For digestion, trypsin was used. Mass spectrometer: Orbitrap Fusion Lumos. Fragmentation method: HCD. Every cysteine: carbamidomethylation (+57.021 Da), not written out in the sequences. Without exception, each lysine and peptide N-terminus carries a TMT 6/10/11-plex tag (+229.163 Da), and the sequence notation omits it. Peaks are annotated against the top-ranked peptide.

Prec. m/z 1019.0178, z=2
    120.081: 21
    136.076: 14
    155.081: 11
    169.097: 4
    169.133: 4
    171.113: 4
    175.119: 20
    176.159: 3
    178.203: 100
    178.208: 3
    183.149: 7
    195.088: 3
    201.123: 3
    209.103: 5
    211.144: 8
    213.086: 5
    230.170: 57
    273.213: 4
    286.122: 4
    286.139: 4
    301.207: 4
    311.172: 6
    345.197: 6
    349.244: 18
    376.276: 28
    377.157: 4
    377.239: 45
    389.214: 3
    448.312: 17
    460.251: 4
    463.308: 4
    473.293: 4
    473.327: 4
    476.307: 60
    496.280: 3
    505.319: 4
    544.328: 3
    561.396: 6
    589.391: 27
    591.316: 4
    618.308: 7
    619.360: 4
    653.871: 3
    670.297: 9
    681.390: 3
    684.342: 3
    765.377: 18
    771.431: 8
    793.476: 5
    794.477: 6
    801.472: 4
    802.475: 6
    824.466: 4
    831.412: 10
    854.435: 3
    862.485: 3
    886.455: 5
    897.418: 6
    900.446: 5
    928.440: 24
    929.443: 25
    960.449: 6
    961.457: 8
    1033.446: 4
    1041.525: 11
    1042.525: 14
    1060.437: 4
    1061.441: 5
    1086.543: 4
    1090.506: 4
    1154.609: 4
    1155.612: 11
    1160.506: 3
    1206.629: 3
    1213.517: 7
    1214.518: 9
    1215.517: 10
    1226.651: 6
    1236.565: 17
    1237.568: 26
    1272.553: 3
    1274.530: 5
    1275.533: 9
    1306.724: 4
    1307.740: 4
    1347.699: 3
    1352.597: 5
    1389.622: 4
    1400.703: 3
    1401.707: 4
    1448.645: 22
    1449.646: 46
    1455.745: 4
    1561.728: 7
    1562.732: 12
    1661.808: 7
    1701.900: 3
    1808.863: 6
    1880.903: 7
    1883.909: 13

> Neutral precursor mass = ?
(m/z − 1.00728) × 2 = 2036.021 Da.

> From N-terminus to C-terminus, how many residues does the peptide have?
Number of residues: 15.

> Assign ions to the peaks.
175.119 (y1 +R) | 389.214 (y3 +VD) | 684.342 (y6 +TGH) | 831.412 (y7 +F) | 960.449 (y8 +E) | 1236.565 (y10 +FE) | 1448.645 (y12 +PD) | 1561.728 (y13 +I) | 377.239 (b1 +F) | 476.307 (b2 +V) | 589.391 (b3 +I) | 801.472 (b5 +PD) | 1206.629 (b8 +FEE) | 349.244 (a1) | 448.312 (a2) | 561.396 (a3) | 120.081 (imm F) | 230.170 (cleaved tag) | 1562.732 (y13 M+1)

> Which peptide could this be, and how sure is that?
FVIPDFEEFTGHVDR - firm

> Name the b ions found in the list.
b1, b2, b3, b5 and b8.

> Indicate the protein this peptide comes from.
Glutaminase liver isoform, mitochondrial (Gls2, Q571F8), residues 152 to 166.